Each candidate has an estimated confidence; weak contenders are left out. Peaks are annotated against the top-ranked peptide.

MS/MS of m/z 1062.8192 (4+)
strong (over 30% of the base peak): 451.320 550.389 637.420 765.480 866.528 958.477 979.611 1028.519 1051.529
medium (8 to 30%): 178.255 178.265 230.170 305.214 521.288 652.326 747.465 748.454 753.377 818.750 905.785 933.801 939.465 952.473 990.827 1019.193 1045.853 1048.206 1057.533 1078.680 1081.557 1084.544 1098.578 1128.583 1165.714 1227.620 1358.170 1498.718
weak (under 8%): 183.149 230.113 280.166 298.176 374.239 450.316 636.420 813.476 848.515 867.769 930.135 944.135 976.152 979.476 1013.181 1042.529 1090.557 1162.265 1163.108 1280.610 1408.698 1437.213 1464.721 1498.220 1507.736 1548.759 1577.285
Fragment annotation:
y1	451.320
y2	550.389
y3	637.420
y4	765.480
y5	866.528
y6	979.611
y7	1078.680
y8	1165.714
b2	521.288
b3	652.326
b4	753.377
b6	979.476
b13++	1098.578
b14++	1163.108
b15++	1227.620
b15+++	818.750
b16+++	867.769
b17++	1358.170
b17+++	905.785
b18++	1408.698
b18+++	939.465
b19++	1437.213
b19+++	958.477
b20+++	990.827
b21+++	1028.519
b22+++	1057.533
b23+++	1090.557
y4-H2O	747.465
y4-NH3	748.454
y4-H2O++	374.239
y5-H2O	848.515
b22-NH3++	1577.285
int. TQ	230.113
int. PLS-H2O	280.166
int. PLS	298.176
cleaved tag	305.214
Assignment: [TMTpro]-SEMTPEELQK[TMTpro]REEEEFNTGPLSVLTQSVK[TMTpro] 0.99
PTMs: a TMTpro tag on the N-terminus, a TMTpro tag on K10 and a TMTpro tag on K29
Elemental formula: C166[13C]21H306N40[15N]6O62S
Monoisotopic mass: 4247.2453 Da
Precursor error: +0.6 ppm
Backbone bonds with an ion: 20 of 28
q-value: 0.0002
Precursor neutral mass: 4247.248 Da
Order taken from the database: S1-E2, P5-E6, E7-E13

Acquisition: In terms of species, the sample is from Mus musculus. Sample conditions: material: heart. Digest: trypsin. Fragmentation was carried out by HCD, with Orbitrap Fusion Lumos as the instrument.